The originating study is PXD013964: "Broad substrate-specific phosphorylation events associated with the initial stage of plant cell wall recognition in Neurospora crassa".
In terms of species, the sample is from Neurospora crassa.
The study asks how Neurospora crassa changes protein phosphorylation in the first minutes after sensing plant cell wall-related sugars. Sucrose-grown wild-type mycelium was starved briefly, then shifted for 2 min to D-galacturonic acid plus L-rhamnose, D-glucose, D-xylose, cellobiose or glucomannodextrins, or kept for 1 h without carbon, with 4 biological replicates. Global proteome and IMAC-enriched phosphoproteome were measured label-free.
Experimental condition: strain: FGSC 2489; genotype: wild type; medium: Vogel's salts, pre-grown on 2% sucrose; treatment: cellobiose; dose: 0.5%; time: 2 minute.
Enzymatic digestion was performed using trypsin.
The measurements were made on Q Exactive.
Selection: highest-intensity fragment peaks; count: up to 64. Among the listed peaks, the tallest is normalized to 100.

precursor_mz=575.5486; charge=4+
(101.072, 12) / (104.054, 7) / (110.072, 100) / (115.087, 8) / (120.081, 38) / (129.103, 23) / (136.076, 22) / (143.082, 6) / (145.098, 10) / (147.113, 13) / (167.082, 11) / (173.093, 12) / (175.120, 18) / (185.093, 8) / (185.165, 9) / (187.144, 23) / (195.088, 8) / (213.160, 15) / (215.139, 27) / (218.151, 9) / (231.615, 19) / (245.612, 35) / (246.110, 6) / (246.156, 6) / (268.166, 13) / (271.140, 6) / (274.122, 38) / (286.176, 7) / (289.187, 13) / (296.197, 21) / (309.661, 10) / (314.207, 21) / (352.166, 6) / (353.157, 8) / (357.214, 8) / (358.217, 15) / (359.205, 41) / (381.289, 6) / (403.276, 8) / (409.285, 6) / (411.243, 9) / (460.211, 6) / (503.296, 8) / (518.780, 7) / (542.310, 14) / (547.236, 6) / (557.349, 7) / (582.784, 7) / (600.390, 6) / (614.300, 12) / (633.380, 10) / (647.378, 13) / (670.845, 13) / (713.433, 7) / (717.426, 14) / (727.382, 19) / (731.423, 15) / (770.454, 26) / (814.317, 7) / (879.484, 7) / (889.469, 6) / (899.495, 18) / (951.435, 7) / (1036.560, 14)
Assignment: HGTGHGVGSFLNVHEGPIGIGTR
Confidence in the match: very high
Calculated monoisotopic mass: 2298.1618 Da
Share of listed intensity explained: 40%
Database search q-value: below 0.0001
Protein's organism: Neurospora crassa
Observed mass: 2298.165 Da
Residues the ladder does not order: H1-G2, T3-G4, V7-G8, S9-N12, P17-I18, G19-T22
Marked peaks:
m/z 110.072: imm. H
m/z 120.081: imm. F
m/z 274.122: b6++
m/z 245.612: b5++
m/z 770.454: y8
m/z 175.120: y1
m/z 899.495: y9
m/z 1036.560: y10
m/z 268.166: internal GPI
m/z 353.157: b4
m/z 503.296: y5
m/z 195.088: b2
m/z 357.214: y7++
m/z 582.784: b12++
m/z 713.433: y7
m/z 518.780: y10++
m/z 547.236: b6
m/z 352.166: b8++
m/z 460.211: b10-H2O++